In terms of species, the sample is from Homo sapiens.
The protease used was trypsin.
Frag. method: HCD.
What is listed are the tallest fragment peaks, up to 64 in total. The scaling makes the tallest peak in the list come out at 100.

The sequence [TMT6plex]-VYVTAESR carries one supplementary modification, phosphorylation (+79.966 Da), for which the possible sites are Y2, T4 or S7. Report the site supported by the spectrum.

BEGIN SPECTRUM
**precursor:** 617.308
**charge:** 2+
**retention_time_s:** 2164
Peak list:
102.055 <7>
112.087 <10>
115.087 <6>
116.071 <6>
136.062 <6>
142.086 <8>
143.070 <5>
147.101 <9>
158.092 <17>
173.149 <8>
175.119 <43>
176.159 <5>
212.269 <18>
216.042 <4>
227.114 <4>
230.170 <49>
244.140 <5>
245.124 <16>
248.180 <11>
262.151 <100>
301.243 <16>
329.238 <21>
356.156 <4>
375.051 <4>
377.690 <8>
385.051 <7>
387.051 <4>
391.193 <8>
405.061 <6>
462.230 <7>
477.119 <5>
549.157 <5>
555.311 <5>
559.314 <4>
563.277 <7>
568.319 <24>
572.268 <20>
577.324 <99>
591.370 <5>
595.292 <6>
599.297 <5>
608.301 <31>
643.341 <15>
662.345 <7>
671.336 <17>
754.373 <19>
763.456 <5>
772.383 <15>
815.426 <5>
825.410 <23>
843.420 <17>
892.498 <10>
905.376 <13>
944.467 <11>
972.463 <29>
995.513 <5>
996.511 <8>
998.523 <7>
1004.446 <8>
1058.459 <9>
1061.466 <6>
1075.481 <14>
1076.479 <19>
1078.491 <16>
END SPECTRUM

The modification resides on Y2; written in full, [TMT6plex]-VY[Phospho]VTAESR. The modification must be on Y2, not on T4, to fit b2 at 572.268, y6 at 662.345 and b3 at 671.336. There is a fit between y2 at 262.151, b2 at 572.268 and b6 at 972.463 and Y2, and none between y2 at 262.151, b2 at 572.268 and b6 at 972.463 and S7.

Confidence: confident, 99%
Fragment assignments:
102.055	imm(E)
112.087	imm(R-NH3)
158.092	y1-NH3
175.119	y1
216.042	imm(Y(ph))
230.170	tag ion
244.140	y2-H2O
245.124	y2-NH3
262.151	y2
301.243	a1
329.238	b1
391.193	y3
462.230	y4
563.277	y5
568.319	precursor-H3PO4++
572.268	b2
608.301	precursor-H2O++
643.341	a3
662.345	y6
671.336	b3
754.373	b4-H2O
772.383	b4
815.426	a5
825.410	b5-H2O
843.420	b5
905.376	y7
944.467	a6
972.463	b6